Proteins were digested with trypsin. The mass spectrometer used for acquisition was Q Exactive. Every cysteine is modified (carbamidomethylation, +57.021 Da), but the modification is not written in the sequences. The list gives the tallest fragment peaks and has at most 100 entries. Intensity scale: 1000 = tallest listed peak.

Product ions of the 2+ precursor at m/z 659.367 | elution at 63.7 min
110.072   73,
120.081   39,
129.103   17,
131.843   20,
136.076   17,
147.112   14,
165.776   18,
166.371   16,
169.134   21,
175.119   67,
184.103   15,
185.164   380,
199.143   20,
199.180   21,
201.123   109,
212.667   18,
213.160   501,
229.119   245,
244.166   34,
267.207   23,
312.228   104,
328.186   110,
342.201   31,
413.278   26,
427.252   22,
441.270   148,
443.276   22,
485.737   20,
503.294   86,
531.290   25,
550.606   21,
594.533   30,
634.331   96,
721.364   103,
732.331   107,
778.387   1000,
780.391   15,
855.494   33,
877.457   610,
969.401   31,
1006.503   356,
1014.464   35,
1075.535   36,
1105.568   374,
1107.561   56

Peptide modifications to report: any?
No modification to report.

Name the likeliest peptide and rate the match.
LVVEVGSMASGIR
Posterior probability: 0.90

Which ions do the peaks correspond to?
y1 (175.119), a2 (185.164), internal VV (199.143), internal VE-CO (201.123), b2 (213.160), internal VE (229.119), b3 (312.228), internal VVE (328.186), a4 (413.278), b4 (441.270), y5 (503.294), y6 (634.331), y7 (721.364), y8 (778.387), y9 (877.457), y10 (1006.503), y11 (1105.568)

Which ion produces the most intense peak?
Peak m/z 778.387 -> y8: the last 8 residues (GSMASGIR), charge 1+.

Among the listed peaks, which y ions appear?
y1, y5, y6, y7, y8, y9, y10 and y11.

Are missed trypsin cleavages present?
No missed sites.